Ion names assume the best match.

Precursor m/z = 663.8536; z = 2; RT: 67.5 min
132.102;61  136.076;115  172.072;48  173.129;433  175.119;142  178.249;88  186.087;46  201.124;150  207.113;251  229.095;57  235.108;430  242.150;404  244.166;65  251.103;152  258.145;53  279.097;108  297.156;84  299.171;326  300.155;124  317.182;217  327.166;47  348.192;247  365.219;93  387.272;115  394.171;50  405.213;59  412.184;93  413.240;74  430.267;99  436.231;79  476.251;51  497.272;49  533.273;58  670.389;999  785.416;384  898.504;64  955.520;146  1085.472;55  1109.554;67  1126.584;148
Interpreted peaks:
172.072: internal GN
173.129: a2+
175.119: y1+
201.124: b2+
229.095: internal GNG
258.145: b3+
387.272: y3+
412.184: b5-NH3+
670.389: y6+
785.416: y7+
898.504: y8+
955.520: y9+
1109.554: y11-NH3+
1126.584: y11+
Rank 1: SLGNGIDPADVIR
Posterior probability: 99%
Modifications: none | Elemental formula: C56H95N17O20 | Calculated mass: 1325.6939 Da | Mass error: -1.0 ppm | Backbone bonds with an ion: 8 of 12 | Observed mass: 1325.693 Da

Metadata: The sample was obtained from Moorella thermoacetica ATCC 39073. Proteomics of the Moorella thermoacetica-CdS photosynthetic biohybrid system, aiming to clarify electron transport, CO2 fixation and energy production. The digestion used trypsin. The measurements used Orbitrap Fusion Lumos as the mass spectrometer and HCD for fragmentation.